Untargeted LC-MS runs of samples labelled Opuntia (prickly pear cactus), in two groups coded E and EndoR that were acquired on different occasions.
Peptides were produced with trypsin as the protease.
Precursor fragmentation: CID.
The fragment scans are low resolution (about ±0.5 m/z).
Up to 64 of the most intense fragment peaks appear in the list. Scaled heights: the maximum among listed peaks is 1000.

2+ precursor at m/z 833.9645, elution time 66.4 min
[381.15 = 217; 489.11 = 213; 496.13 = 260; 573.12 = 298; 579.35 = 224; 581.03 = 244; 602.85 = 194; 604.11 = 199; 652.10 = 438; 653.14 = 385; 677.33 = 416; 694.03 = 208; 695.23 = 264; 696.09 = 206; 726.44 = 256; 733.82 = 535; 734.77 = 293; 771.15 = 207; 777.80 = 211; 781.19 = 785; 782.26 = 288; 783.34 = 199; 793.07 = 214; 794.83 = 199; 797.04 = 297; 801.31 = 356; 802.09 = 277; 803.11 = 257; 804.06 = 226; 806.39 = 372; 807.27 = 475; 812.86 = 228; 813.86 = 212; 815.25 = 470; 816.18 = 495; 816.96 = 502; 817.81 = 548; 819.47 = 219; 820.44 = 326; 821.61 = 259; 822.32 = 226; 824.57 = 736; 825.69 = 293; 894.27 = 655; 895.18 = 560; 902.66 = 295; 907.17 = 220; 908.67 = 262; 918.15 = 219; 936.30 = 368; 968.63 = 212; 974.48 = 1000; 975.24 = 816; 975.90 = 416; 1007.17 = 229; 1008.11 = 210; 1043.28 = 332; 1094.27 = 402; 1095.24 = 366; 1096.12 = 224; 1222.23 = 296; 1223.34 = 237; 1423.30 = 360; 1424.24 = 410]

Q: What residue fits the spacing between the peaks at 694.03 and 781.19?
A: The separation is 87.16, consistent with serine (S) at residue mass 87.03.

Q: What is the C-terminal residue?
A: Residue: lysine (K).

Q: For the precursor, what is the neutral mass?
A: Result 1665.914 Da; calc: (m/z − 1.00728) × 2.

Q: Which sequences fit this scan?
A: TVIMQSIISDVVHPK
Certainty: secure

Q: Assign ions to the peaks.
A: y3 = 381.15, b5 = 573.12, y5 = 579.35, y12++ = 677.33, y6 = 694.03, y13++ = 733.82, y7 = 781.19, y7 isotope = 782.26, precursor-H2O++ = 824.57, y8 = 894.27, y9 = 1007.17, y10 = 1094.27

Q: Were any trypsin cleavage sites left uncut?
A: None.

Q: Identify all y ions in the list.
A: y3, y5, y6, y7, y8, y9, y10, y12 and y13.

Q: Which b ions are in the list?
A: b5.

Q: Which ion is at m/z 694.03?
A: That's y6 at m/z 694.03, in other words the last 6 residues (DVVHPK), charge 1+.